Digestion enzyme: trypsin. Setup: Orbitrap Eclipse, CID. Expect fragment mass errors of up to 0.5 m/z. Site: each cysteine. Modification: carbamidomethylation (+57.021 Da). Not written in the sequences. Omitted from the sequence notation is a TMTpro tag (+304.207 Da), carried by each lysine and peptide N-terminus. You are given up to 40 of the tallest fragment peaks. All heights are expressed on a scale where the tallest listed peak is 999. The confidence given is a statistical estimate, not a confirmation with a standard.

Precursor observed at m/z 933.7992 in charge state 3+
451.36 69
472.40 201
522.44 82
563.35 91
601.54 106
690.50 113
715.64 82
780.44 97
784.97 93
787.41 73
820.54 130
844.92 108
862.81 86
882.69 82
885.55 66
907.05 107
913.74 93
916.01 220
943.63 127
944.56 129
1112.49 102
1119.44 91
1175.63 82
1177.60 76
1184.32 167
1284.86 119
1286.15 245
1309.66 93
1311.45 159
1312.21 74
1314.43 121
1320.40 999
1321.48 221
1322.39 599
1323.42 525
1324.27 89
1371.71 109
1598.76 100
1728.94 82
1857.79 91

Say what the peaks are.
{"y1 +K": 451.36, "y2 +A": 522.44, "y4 +PA": 690.50, "y6 +PR": 943.63, "y6++": 472.40, "y8++ +EE": 601.54, "y10++ +VE": 715.64, "y12++ +EE": 844.92, "y16++": 1119.44, "b2 +EE": 563.35, "b4 +QE": 820.54, "b6 +YE": 1112.49, "b10": 1598.76}

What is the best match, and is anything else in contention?
EEQEYEEEVEEEPRPAAK
Posterior probability: 0.99
Other candidates: n/a